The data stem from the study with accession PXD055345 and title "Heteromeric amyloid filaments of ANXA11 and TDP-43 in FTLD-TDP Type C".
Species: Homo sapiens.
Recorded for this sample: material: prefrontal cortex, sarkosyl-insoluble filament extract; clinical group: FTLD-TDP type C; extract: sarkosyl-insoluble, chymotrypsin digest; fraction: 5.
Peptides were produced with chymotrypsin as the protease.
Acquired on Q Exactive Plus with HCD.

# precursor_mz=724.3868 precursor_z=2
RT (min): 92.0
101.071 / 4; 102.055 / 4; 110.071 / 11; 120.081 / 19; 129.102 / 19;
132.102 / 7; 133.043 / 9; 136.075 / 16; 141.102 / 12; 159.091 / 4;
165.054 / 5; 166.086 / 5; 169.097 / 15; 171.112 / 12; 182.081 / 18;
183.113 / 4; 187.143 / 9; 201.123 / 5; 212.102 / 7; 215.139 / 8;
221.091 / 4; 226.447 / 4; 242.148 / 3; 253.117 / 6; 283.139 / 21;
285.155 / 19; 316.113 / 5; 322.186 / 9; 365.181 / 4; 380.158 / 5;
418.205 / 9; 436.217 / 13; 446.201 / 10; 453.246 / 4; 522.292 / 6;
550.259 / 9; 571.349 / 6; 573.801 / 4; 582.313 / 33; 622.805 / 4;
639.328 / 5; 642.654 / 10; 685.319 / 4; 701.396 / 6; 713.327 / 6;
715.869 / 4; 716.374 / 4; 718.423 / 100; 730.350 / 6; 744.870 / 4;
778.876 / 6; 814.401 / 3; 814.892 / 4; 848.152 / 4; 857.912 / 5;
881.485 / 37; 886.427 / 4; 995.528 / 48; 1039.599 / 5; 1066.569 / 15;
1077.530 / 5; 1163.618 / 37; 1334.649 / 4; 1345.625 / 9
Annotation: {"y1 +F": 166.086, "y2 +R": 322.186, "y6": 718.423, "y7 +Y": 881.485, "y8 +N": 995.528, "y9 +A": 1066.569, "y10 +P": 1163.618, "y10^2+": 582.313, "y11^2+ +N": 639.328, "b2 +LG": 171.112, "b3 +N": 285.155, "b5 +PA": 453.246, "b7 +NY": 730.350, "y6-NH3": 701.396, "y10-NH3^2+": 573.801, "b4-NH3": 365.181, "b5-NH3": 436.217, "b6-NH3": 550.259, "b7-NH3": 713.327, "prec-NH3^2+": 715.869, "int PA-CO": 141.102, "int PA": 169.097, "int SI-H2O": 183.113, "int SI": 201.123, "int NP": 212.102, "int NPA": 283.139, "int PANY": 446.201, "immonium F": 120.081, "immonium Y": 136.075, "prec-NH3^2+ M+1": 716.374}
Assignment: LGNPANYPVSIRF
Certainty: near certain, 99%
Runners-up: none close
Chemical formula: C67H102N18O18; Precursor mass error: -2.0 ppm; Bonds covered: 8 of 12; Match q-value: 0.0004; Source protein: Trafficking protein particle complex subunit 4 (TRAPPC4, Q9Y296); Protein positions: 86-98; Residues the ladder does not order: L1-G2, P8-I11